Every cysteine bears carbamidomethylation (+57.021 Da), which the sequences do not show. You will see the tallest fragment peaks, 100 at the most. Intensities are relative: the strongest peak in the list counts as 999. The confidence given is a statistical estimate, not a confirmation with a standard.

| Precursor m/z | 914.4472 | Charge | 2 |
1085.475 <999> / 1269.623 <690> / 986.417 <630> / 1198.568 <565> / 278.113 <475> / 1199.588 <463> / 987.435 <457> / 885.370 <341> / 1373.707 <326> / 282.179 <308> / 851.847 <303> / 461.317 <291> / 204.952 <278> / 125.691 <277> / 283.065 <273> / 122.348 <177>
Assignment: YNAPLALVTTFGNCMR [very likely]
PTMs: only the fixed ones; Formula: C80H126N22O23S2; Calculated mass: 1826.8808 Da; Precursor error: -0.5 ppm; Matched intensity: 34%; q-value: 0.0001; Source protein: UDP-glucuronosyltransferase 2B31-like (LOC113498708, A0A7E5W285); Taxon: Trichoplusia ni; Measured neutral mass: 1826.880 Da; Residues the ladder does not order: Y1-N2, A3-A6, L7-V8, T10-R16
Ions assigned: [(278.11, "b2"), (282.18, "APL internal"), (885.37, "y7"), (986.42, "y8"), (1198.57, "y10")]

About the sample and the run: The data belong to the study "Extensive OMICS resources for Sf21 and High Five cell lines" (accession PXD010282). The study covers Spodoptera frugiperda and Trichoplusia ni. The sample: strain: High Five; material: cells; extract: tryptic peptides, high pH reversed-phase prefractionated; method: MaxQuant Andromeda peak list, HCD FTMS. The proteins had been digested by trypsin. The peak lists were processed by MaxQuant, which moves fragments of known charge to their 1+ m/z.